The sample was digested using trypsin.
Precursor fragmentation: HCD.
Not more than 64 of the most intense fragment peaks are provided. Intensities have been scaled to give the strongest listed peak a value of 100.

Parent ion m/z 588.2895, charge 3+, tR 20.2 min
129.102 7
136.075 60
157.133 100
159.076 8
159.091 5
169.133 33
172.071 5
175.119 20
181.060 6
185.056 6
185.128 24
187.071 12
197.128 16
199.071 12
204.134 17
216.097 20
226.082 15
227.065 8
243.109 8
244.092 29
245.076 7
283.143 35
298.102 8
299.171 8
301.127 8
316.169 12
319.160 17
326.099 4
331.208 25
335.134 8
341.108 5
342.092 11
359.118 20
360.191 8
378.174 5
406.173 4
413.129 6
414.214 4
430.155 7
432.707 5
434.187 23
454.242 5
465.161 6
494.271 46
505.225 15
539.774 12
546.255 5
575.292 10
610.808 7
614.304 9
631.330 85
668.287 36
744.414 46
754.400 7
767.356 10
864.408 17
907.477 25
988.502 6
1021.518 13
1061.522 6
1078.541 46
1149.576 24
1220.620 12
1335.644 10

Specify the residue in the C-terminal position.
R, that is, arginine.

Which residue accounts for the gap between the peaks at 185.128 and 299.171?
Difference 114.043, in line with asparagine (N) (residue mass 114.043).

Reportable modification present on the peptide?
No.

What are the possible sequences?
AINEDAAGNYIHYGVR - confident, 99%

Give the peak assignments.
136.075: Y immonium | 157.133: a2 | 159.076: int(DA-CO) | 172.071: int(GN) | 175.119: y1 | 185.128: b2 | 187.071: int(DA) | 216.097: int(NE-CO) | 226.082: int(NE-H2O) | 227.065: int(ED-H2O) | 243.109: int(AGN) | 244.092: int(NE) | 245.076: int(ED) | 299.171: b3 | 301.127: int(HY) | 316.169: y5++ | 331.208: y3 | 335.134: int(GNY) | 341.108: int(NED-H2O) | 359.118: int(NED) | 406.173: int(AGNY) | 414.214: int(YIH) | 430.155: int(NEDA) | 454.242: y7++ | 494.271: y4 | 539.774: y9++ | 575.292: y10++ | 610.808: y11++ | 614.304: y5-NH3 | 631.330: y5 | 668.287: b7-NH3 | 744.414: y6 | 907.477: y7 | 1021.518: y8 | 1061.522: y9-NH3 | 1078.541: y9 | 1149.576: y10 | 1220.620: y11 | 1335.644: y12

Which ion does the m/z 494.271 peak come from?
Ion: y4. m/z: 494.271. Corresponds to the last 4 residues (YGVR), charge 1+.

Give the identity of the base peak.
The peak at m/z 157.133 belongs to a2, i.e. the first 2 residues (AI), charge 1+, minus CO.